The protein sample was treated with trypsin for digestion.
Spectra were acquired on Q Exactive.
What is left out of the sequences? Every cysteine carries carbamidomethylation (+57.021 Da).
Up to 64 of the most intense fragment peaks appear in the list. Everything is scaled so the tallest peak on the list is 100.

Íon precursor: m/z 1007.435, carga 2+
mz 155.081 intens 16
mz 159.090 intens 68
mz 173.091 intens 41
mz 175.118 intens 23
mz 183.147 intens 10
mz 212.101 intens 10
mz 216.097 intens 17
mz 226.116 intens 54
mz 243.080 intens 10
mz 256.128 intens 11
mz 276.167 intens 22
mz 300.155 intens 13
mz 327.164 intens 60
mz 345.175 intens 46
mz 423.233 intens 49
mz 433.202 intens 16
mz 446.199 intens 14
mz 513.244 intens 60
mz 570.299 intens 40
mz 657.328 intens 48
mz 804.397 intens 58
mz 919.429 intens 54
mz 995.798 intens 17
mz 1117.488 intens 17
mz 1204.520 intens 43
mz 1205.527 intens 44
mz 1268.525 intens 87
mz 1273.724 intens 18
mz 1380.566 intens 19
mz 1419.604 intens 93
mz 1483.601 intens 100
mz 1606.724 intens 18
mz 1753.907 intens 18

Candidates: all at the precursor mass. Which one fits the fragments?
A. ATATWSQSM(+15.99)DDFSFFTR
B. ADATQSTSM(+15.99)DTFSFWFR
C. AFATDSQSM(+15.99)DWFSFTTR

Answer: A
b and y ions that find a matching peak: 11 for A, 1 for B and 2 for C.

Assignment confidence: confident
Annotation: 175.118 is y(1), 276.167 is y(2), 423.233 is y(3), 570.299 is y(4), 657.328 is y(5), 804.397 is y(6), 919.429 is y(7), 1268.525 is y(10), 1483.601 is y(12), 173.091 is b(2), 345.175 is b(4), 1117.488 is y(9)-64, 1204.520 is y(10)-64, 1419.604 is y(12)-64, 155.081 is b(2)-18, 226.116 is b(3)-18, 327.164 is b(4)-18, 513.244 is b(5)-18, 1380.566 is b(13)-64, 216.097 is int(SQ), 446.199 is int(ATWS), 159.090 is immonium W, 1205.527 is y(10)-64 M+1